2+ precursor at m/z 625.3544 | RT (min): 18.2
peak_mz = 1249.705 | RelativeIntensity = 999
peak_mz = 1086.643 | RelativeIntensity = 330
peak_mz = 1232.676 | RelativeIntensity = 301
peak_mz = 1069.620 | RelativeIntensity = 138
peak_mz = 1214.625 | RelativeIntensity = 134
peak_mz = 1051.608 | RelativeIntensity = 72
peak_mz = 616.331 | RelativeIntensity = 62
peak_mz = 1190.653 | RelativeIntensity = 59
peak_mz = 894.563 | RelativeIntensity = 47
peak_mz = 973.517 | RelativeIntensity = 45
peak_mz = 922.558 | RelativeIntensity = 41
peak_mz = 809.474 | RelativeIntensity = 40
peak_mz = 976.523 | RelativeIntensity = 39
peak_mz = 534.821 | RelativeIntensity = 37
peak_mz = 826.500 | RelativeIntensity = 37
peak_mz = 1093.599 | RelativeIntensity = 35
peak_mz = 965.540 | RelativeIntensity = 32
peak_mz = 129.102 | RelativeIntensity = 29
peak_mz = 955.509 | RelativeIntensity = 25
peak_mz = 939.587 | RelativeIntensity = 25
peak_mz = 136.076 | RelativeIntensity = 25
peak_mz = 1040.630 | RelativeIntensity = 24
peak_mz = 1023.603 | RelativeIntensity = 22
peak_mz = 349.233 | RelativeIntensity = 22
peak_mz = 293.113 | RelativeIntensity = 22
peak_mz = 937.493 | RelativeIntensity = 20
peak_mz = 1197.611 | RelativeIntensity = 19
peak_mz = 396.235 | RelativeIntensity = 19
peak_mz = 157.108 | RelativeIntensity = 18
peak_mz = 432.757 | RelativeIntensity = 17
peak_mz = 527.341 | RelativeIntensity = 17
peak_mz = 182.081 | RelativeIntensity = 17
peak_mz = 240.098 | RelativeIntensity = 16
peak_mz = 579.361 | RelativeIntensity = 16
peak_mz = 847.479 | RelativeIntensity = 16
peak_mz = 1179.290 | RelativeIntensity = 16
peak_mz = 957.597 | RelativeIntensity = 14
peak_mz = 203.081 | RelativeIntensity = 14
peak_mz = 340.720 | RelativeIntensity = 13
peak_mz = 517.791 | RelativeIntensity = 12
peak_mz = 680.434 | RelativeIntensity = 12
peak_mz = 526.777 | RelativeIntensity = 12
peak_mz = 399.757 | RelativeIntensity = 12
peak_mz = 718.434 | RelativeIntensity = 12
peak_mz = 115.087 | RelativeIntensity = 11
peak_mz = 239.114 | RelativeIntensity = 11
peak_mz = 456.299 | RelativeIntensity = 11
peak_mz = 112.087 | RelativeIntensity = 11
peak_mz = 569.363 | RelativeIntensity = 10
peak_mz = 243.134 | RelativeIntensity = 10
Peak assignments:
m/z 112.087: R-NH3 immonium
m/z 136.076: Y immonium
m/z 182.081: y1
m/z 293.113: y2-H2O
m/z 340.720: b5-NH3++
m/z 349.233: b5++
m/z 396.235: b3-NH3
m/z 534.821: b8++
m/z 569.363: b4
m/z 680.434: b5-NH3
m/z 809.474: b6-NH3
m/z 826.500: b6
m/z 922.558: b7-NH3
m/z 939.587: b7
m/z 965.540: y7
m/z 1051.608: b8-NH3
m/z 1093.599: y8
m/z 1249.705: parent
Top hit: RQKRKELEY 99%
Elemental formula: C54H92N18O16
Theoretical neutral mass: 1248.6939 Da
Precursor error: +0.3 ppm
Intensity explained: 49%
Bonds covered: 7 of 8
Protein match: General transcription factor 3C polypeptide 3 (GTF3C3, Q9Y5Q9)
Species: Homo sapiens
Residues the ladder does not order: K3-R4

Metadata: The sample material stems from Homo sapiens. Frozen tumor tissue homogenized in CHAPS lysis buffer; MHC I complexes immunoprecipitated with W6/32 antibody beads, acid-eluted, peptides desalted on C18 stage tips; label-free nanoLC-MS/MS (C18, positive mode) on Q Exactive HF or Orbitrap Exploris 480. Sample details: material: lung tumor tissue; clinical group: non-small cell lung carcinoma; extract: MHC class I immunoprecipitation (W6/32), eluted peptides. Protease digestion: not performed.